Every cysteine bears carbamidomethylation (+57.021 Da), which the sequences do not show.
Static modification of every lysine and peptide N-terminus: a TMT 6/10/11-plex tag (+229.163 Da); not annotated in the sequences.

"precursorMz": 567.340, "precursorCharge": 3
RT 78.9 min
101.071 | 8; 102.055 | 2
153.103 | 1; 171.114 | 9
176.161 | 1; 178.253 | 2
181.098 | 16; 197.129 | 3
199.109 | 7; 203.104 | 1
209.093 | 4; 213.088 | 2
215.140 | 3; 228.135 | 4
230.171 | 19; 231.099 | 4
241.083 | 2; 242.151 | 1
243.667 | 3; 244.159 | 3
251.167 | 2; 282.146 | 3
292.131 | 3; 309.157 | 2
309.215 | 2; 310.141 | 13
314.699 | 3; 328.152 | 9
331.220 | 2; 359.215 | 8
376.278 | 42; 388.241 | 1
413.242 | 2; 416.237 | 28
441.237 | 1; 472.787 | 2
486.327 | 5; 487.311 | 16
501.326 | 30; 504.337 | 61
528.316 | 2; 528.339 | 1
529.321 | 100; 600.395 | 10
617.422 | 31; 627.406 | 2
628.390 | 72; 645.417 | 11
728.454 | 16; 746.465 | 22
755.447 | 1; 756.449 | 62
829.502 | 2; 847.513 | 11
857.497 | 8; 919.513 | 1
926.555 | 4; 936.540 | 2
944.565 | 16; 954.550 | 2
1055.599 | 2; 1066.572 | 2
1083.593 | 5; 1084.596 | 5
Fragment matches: 101.071 immonium Q, 102.055 immonium E, 171.114 int(GI), 181.098 int(PT-H2O), 199.109 int(PT), 203.104 int(TE-CO), 213.088 int(TE-H2O), 228.135 int(VQ), 230.171 cleaved tag, 231.099 int(TE), 242.151 int(IQ), 244.159 y2-NH3++, 309.215 y3++, 310.141 int(PTE-H2O), 328.152 int(PTE), 331.220 a1, 359.215 b1, 376.278 y1, 388.241 a2, 416.237 b2, 441.237 int(PTEI), 472.787 y6++, 486.327 y2-H2O, 487.311 y2-NH3, 501.326 a3, 504.337 y2, 529.321 b3, 600.395 y3-NH3, 617.422 y3, 628.390 b4, 728.454 y4-H2O, 746.465 y4, 756.449 b5, 829.502 y5-H2O, 847.513 y5, 926.555 y6-H2O, 936.540 b7-H2O, 944.565 y6, 954.550 b7, 1055.599 y7-NH3, 1066.572 b8-NH3, 1083.593 b8, 1084.596 b8 M+1
Candidates, best first: {"EGIVQPTEIQK": "secure"}
Monoisotopic mass: 1698.9922 Da
Protein match: DEAD/DEAH box helicase domain protein (Dhaf_2927, B8FYM7)
Position in protein: 26-36
Measured neutral mass: 1698.998 Da

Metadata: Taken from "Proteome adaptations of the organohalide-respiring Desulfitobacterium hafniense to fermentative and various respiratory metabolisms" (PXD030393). Species: Desulfitobacterium hafniense DCB-2. Sample conditions: strain: DCB-2; material: cells; extract: OFF-Gel peptide fraction; fraction: 02. Proteolysis: trypsin. These are HCD spectra acquired on Orbitrap Fusion Lumos.